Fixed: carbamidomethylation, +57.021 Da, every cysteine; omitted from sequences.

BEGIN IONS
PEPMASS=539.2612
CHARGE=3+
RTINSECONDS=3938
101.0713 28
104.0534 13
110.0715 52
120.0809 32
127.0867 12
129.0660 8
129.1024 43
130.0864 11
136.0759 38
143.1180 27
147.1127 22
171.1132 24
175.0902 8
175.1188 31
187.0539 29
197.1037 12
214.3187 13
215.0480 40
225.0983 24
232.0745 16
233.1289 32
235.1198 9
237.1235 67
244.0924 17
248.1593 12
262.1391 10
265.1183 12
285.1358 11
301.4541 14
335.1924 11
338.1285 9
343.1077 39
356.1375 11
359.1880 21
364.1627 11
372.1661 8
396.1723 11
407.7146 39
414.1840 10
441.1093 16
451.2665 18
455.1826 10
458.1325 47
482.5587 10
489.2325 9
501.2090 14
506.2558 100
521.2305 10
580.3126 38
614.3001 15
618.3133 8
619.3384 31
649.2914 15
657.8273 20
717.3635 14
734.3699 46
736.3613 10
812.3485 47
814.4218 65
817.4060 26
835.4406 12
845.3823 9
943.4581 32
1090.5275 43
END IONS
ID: VAMSHFEPHEYIR
P(correct): 99%
Modifications: none | Calculated monoisotopic mass: 1614.7613 Da | Intensity explained: 38% | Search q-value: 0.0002 | Order taken from the database: V1-A2, M3-S4, Y11-I12
Peaks accounted for: y1 +R 175.1188; y3 +YI 451.2665; y4 +E 580.3126; y5 +H 717.3635; y5^2 359.1880; y6 +P 814.4218; y6^2 407.7146; y7 +E 943.4581; y8 +F 1090.5275; y9^2 +H 614.3001; y11^3 +MS 482.5587; b2 +VA 171.1132; a2 143.1180; int MSH-18 338.1285; int MSH 356.1375; int EPH 364.1627; int SHF 372.1661; int SHFE 501.2090; imm. M 104.0534; imm. H 110.0715; imm. F 120.0809; imm. Y 136.0759

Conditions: Organism of origin: Sus scrofa domesticus. The proteins underwent trypsin digestion. Mass spectrometer: Q Exactive HF. Fragmentation method: HCD.